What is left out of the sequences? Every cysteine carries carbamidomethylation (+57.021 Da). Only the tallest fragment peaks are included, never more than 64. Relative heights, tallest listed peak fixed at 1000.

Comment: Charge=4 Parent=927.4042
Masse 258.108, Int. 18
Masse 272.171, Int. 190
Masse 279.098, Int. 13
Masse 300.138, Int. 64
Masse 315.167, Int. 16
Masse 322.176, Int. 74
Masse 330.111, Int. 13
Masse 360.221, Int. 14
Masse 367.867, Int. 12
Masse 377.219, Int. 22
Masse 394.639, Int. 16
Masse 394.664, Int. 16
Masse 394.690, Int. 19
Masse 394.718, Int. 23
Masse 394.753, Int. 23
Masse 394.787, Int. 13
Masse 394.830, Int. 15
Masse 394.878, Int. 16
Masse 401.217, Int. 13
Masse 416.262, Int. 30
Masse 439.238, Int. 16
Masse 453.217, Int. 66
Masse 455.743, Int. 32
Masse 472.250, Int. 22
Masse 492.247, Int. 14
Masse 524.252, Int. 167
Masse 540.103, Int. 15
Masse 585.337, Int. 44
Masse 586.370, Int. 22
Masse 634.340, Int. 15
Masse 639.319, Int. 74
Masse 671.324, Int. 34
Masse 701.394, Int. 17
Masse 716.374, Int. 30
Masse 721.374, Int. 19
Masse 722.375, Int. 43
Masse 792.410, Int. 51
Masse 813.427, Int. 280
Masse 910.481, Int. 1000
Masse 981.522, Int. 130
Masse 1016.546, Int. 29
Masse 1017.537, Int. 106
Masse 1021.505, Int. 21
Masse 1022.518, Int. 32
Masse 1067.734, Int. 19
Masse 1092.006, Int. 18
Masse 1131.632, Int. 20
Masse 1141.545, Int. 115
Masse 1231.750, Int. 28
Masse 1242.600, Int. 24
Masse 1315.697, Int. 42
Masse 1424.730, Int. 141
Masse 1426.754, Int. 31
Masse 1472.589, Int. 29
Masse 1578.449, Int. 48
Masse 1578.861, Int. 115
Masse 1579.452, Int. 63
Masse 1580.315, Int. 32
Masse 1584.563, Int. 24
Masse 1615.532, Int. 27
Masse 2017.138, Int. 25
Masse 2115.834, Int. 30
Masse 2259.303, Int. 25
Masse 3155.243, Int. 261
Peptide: (pyro)-QIPMAFVCDKDRDCSDGEDELTCAPPMIAEPR (90%)
Elemental formula: C153H240N42O55S5; Precursor error: -0.0 ppm; Explained intensity: 59%; Cleavages seen: 14 of 31; Residues whose order the peaks leave open: Q1-P3, V7-L21, P31-R32
Peak assignments:
Masse 258.108, Int. 18 "?"
Masse 272.171, Int. 190 "y2"
Masse 279.098, Int. 13 "?"
Masse 300.138, Int. 64 "int. PMA"
Masse 315.167, Int. 16 "?"
Masse 322.176, Int. 74 "b3"
Masse 330.111, Int. 13 "?"
Masse 360.221, Int. 14 "?"
Masse 367.867, Int. 12 "?"
Masse 377.219, Int. 22 "?"
Masse 394.639, Int. 16 "?"
Masse 394.664, Int. 16 "?"
Masse 394.690, Int. 19 "?"
Masse 394.718, Int. 23 "?"
Masse 394.753, Int. 23 "?"
Masse 394.787, Int. 13 "?"
Masse 394.830, Int. 15 "?"
Masse 394.878, Int. 16 "?"
Masse 401.217, Int. 13 "y3"
Masse 416.262, Int. 30 "?"
Masse 439.238, Int. 16 "int. PPMI"
Masse 453.217, Int. 66 "b4"
Masse 455.743, Int. 32 "y8++"
Masse 472.250, Int. 22 "y4"
Masse 492.247, Int. 14 "?"
Masse 524.252, Int. 167 "b5"
Masse 540.103, Int. 15 "?"
Masse 585.337, Int. 44 "y5"
Masse 586.370, Int. 22 "?"
Masse 634.340, Int. 15 "?"
Masse 639.319, Int. 74 "int. PPMIAE"
Masse 671.324, Int. 34 "b6"
Masse 701.394, Int. 17 "?"
Masse 716.374, Int. 30 "y6"
Masse 721.374, Int. 19 "?"
Masse 722.375, Int. 43 "?"
Masse 792.410, Int. 51 "?"
Masse 813.427, Int. 280 "y7"
Masse 910.481, Int. 1000 "y8"
Masse 981.522, Int. 130 "y9"
Masse 1016.546, Int. 29 "?"
Masse 1017.537, Int. 106 "?"
Masse 1021.505, Int. 21 "?"
Masse 1022.518, Int. 32 "?"
Masse 1067.734, Int. 19 "?"
Masse 1092.006, Int. 18 "?"
Masse 1131.632, Int. 20 "?"
Masse 1141.545, Int. 115 "y10"
Masse 1231.750, Int. 28 "?"
Masse 1242.600, Int. 24 "y11"
Masse 1315.697, Int. 42 "?"
Masse 1424.730, Int. 141 "?"
Masse 1426.754, Int. 31 "?"
Masse 1472.589, Int. 29 "?"
Masse 1578.449, Int. 48 "?"
Masse 1578.861, Int. 115 "?"
Masse 1579.452, Int. 63 "?"
Masse 1580.315, Int. 32 "?"
Masse 1584.563, Int. 24 "?"
Masse 1615.532, Int. 27 "?"
Masse 2017.138, Int. 25 "?"
Masse 2115.834, Int. 30 "?"
Masse 2259.303, Int. 25 "?"
Masse 3155.243, Int. 261 "?"

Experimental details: Organism(s): Schistosoma mansoni. The sample: material: esophageal fragment; time: adult, 45 days after mouse infection. Protein digestion was performed with trypsin.